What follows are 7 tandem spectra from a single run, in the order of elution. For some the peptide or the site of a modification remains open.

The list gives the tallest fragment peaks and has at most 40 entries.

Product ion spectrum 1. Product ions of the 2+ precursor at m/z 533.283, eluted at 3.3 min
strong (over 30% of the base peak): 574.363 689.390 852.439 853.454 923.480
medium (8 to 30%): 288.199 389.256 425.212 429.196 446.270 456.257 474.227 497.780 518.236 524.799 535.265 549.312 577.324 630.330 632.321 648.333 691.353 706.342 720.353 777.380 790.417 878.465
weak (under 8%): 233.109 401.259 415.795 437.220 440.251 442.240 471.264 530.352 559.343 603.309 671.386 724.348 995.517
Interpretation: AAAYDK(+57.02)LEK
Est. probability: 50%
Also possible: AAAYDKLE(+57.02)K, probability 15%
Neutral mass: 1064.551 Da
Assigned peaks (best match): 574.36: y4; 689.39: y5; 852.44: y6; 923.48: y7; 790.42: b7; 671.39: y5-18

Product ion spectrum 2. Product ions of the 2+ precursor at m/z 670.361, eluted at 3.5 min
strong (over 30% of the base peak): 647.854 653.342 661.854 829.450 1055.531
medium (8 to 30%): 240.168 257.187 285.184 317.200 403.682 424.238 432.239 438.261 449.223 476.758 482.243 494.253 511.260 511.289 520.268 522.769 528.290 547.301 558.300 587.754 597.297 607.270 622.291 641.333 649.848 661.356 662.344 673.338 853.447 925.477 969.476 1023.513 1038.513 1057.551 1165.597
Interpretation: (+57.02)-RAPEPTTAAAAAR
Est. probability: 35%
Neutral mass: 1338.707 Da
Assigned peaks: 829.45: y9; 1055.53: y11; 511.26: b4; 1023.51: b10; 1165.60: b12; 1038.51: y11-17; 661.36: parent-18(2+); 661.85: parent-17(2+)

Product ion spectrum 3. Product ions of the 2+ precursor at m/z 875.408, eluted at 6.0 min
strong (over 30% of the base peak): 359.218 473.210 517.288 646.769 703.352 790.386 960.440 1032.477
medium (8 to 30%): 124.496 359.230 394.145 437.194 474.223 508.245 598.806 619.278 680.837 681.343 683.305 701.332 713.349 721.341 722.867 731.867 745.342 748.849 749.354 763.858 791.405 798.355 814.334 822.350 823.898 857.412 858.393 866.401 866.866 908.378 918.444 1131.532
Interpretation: SNSTTQVNQSWTGSPR
Est. probability: 60%
Neutral mass: 1748.801 Da
Assigned peaks: 703.35: y6; 790.39: y7; 918.44: y8; 1032.48: y9; 680.84: y12(2+); 619.28: b6; 960.44: b9; 866.40: parent-18(2+); 681.34: y12(2+) M+1

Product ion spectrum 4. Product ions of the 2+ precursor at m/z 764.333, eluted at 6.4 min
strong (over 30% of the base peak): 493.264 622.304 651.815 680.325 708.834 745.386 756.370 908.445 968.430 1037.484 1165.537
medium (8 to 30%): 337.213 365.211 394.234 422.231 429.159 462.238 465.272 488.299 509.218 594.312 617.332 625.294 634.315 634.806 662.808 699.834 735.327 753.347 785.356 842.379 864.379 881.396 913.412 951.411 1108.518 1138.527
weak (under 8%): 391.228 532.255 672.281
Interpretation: EMEGLSQQYE(+57.02)EK
Est. probability: 20%
Also possible: EMEGLSQQYEE(+57.02)K, probability 15%
Neutral mass: 1526.651 Da
Assigned peaks (best match): 625.29: y4; 753.35: y5; 881.40: y6; 968.43: y7; 1138.53: y9; 735.33: y5-18; 864.38: y6-17; 951.41: y7-17; 532.26: y8-18(2+)

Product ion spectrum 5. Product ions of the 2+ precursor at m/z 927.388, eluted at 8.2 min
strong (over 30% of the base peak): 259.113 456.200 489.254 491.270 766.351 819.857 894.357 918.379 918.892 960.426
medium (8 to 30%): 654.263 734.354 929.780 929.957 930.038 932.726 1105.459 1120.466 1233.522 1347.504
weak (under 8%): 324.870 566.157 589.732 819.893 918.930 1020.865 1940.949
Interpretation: GASFEELC(+57.02)H(+57.02)NYAQDR
Est. probability: 40%
Neutral mass: 1852.761 Da
Assigned peaks: 766.35: y6; 960.43: y7; 1120.47: y8; 1233.52: y9; 819.86: y12(2+); 894.36: b8; 918.38: parent-18(2+); 918.89: parent-17(2+)

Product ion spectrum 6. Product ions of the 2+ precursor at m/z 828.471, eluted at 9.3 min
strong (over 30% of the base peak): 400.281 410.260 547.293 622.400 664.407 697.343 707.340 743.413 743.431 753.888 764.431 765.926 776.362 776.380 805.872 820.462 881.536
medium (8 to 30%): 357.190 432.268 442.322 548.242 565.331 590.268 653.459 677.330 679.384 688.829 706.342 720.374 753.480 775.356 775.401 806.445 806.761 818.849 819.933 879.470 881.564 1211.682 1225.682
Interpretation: unidentified
Neutral mass: 1654.927 Da

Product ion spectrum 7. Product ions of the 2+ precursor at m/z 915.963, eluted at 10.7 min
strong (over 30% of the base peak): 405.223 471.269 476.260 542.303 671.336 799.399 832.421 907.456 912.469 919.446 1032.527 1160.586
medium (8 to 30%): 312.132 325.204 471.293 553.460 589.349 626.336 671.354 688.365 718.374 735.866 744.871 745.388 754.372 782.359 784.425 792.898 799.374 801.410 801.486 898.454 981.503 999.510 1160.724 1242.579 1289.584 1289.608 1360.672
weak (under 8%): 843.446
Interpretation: (+57.02)-ATLQAEQLSNELATER
Est. probability: 60%
Neutral mass: 1829.911 Da
Assigned peaks: 718.37: y6; 832.42: y7; 919.45: y8; 1032.53: y9; 1160.59: y10; 1289.61: y11; 1360.67: y12; 744.87: y13(2+); 801.41: y14(2+); 542.30: b5; 671.34: b6; 799.40: b7; 912.47: b8; 999.51: b9; 1242.58: b11; 735.87: y13-18(2+); 792.90: y14-17(2+); 782.36: b7-17; 981.50: b9-18; 907.46: parent-17(2+)

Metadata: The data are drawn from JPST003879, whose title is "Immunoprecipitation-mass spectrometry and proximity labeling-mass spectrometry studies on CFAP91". The material is from Mus musculus. Sample conditions: method: nanoLC-MS/MS, timsTOF Pro. Proteins were cut into peptides with trypsin.